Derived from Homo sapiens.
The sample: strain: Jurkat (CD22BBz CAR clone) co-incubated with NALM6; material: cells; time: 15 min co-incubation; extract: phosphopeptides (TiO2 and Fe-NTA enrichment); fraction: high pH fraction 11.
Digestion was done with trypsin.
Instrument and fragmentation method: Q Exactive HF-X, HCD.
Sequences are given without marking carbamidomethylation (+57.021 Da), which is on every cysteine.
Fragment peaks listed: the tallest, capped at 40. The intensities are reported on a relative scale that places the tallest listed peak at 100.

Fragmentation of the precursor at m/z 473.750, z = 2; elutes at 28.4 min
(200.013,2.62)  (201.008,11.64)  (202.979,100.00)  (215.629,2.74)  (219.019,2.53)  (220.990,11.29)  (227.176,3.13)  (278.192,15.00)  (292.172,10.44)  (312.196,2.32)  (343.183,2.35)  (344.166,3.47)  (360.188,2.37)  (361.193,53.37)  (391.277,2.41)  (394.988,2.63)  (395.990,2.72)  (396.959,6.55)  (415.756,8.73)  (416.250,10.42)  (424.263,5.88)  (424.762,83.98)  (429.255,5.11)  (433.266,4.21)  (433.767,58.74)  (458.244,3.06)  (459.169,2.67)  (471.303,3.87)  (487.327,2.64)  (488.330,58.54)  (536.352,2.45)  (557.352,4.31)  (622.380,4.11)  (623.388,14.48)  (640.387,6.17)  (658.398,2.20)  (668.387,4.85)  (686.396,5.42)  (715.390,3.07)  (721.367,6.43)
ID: R[Label:13C(6)]ES[Phospho]PPIR[Label:13C(6)] - 0.99
Theoretical neutral mass: 945.4836 Da
Explained intensity: 43%
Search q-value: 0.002
From protein: Nuclear receptor corepressor 1 (NCOR1, O75376)
Residues: 1320-1326
Taxon: Homo sapiens
Neutral mass: 945.485 Da
Explained peaks:
m/z 292.172: b2
m/z 361.193: b3-H3PO4
m/z 391.277: y3
m/z 424.762: p-H3PO4++
m/z 458.244: b4-H3PO4
m/z 459.169: b3
m/z 471.303: y4-NH3
m/z 488.330: y4
m/z 557.352: y5-H3PO4
m/z 668.387: b6-H3PO4
m/z 686.396: y6-H3PO4